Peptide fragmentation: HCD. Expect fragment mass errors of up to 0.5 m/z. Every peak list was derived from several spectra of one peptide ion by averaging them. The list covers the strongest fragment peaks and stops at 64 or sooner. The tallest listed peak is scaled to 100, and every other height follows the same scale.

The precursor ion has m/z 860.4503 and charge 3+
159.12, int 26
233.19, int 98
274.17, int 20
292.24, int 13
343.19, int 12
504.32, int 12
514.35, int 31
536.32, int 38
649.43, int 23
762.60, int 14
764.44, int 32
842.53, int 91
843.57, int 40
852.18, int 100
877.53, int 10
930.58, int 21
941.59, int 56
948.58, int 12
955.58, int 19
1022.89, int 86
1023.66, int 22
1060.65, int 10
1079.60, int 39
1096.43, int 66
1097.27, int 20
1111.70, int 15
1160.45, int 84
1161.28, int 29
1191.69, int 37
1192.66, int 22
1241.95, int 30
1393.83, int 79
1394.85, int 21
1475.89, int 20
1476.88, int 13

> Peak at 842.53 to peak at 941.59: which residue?
The step is 99.06; valine (V) has residue mass 99.07 and matches it.

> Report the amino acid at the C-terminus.
Arginine, i.e. R.

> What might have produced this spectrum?
PYGAFIDIGGINGLLHVSQISHDR
Posterior probability: 99%

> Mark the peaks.
- y4, 514.35
- y7, 842.53
- y8, 941.59
- y10, 1191.69
- y13, 1475.89
- y16++, 852.18
- y19++, 1022.89
- y20++, 1096.43
- y22++, 1160.45
- y23++, 1241.95
- b5, 536.32
- b6, 649.43
- b7, 764.44
- b8, 877.53
- y9-H2O, 1060.65
- a2, 233.19
- y7 iso1, 843.57
- y10 iso1, 1192.66
- y13 iso1, 1476.88

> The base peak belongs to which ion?
It is y16++ at m/z 852.18: the last 16 residues (GGINGLLHVSQISHDR), charge 2+.